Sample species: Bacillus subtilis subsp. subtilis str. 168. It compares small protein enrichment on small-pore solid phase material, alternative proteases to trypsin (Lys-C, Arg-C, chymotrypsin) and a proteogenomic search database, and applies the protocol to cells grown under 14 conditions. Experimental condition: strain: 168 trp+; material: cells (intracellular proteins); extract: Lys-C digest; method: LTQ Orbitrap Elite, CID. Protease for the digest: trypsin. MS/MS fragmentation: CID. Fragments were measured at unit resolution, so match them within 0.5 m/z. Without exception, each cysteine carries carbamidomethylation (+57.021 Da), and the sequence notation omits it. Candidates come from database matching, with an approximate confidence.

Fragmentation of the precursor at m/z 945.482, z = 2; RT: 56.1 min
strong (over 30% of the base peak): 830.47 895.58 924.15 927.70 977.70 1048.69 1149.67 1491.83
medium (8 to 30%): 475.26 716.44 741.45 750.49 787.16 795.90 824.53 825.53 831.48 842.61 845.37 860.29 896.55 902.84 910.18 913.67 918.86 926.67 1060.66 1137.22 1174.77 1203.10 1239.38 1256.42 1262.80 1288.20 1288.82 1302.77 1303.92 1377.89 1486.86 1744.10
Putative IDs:
1) DLAVNDLTAFNQLADAAK, 0.99
Calculated monoisotopic mass: 1888.9531 Da
Share of listed intensity explained: 64%
Backbone bonds with an ion: 12 of 17
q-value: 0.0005
Protein match: Large ribosomal subunit protein bL20 (rplT, P55873)
Residues: 97-114
Order taken from the database: D1-V4, D15-A17
Peaks accounted for: 475.26 y5, 716.44 y7, 741.45 b7, 787.16 y15-H2O(2+), 824.53 b8-H2O, 830.47 y8, 831.48 y8 iso1, 842.61 b8, 895.58 b9-H2O, 913.67 b9, 977.70 y9, 1048.69 y10, 1060.66 b10, 1149.67 y11, 1174.77 b11, 1262.80 y12, 1302.77 b12, 1377.89 y13, 1486.86 b14, 1491.83 y14, 1744.10 b17